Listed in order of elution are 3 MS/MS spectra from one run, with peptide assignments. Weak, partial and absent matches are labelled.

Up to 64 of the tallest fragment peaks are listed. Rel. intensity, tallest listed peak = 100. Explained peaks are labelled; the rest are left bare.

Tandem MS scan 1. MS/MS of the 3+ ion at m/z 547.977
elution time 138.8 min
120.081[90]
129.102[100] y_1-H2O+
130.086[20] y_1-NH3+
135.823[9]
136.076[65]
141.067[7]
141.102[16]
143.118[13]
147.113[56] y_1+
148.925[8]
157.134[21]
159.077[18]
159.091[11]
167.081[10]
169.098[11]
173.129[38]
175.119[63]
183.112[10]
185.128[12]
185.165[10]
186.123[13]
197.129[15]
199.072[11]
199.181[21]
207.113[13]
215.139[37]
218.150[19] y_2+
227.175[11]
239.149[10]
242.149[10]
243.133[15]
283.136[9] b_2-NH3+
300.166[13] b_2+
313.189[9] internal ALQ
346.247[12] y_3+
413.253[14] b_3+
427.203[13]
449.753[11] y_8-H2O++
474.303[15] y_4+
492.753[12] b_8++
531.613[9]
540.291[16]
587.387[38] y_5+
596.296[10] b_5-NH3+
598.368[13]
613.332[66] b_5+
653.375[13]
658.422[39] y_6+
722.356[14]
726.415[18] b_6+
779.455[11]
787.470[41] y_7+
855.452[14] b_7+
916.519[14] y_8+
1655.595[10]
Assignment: NK[Carbamidomethyl]LAELEEALQKAK (50%) or [Carbamidomethyl]-NKLAELEEALQKAK (25%)
The fragments leave the site open.
Neutral mass: 1640.909 Da

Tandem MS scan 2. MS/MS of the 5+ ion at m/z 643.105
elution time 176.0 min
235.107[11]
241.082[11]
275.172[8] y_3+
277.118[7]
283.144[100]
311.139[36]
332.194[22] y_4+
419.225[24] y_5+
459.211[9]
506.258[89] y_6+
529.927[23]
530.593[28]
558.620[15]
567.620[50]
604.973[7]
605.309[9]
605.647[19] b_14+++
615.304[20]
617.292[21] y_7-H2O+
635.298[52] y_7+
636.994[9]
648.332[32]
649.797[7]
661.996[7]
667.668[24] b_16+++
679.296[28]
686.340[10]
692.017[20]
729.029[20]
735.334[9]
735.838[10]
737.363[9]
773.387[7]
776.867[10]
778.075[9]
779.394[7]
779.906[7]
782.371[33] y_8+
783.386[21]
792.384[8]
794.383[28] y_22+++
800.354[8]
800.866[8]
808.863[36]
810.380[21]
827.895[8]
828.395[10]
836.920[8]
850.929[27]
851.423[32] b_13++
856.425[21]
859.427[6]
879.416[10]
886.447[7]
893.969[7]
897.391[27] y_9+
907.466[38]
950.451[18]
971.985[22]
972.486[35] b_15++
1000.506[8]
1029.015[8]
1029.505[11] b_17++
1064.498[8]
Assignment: M[Oxidation]RLEK[Formyl]EIETYHNLLEGGQEDFESSGAGK (15%) or [Formyl]-M[Oxidation]RLEKEIETYHNLLEGGQEDFESSGAGK (5%) or M[Oxidation]RLEKEIET[Formyl]YHNLLEGGQEDFESSGAGK (5%)
The fragments leave the site open.
Neutral mass: 3210.489 Da

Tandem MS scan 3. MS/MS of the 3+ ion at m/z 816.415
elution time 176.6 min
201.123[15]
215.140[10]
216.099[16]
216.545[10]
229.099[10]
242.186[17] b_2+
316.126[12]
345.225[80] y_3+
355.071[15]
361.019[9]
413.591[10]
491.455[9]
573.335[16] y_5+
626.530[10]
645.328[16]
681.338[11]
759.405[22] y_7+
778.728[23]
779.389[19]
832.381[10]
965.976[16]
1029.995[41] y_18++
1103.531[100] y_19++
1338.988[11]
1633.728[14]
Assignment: IKFEMEQNLRQGVDADIN[Deamidated]GLR (90%)
Molecular formula: C104H171N31O35S | Theoretical neutral mass: 2446.2275 Da | Share of listed intensity explained: 53% | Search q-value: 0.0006 | Neutral mass: 2446.223 Da

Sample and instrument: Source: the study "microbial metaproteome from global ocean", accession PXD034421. The sample material stems from Escherichia coli. Cleavage enzyme: trypsin. For these measurements the instrument was Q Exactive.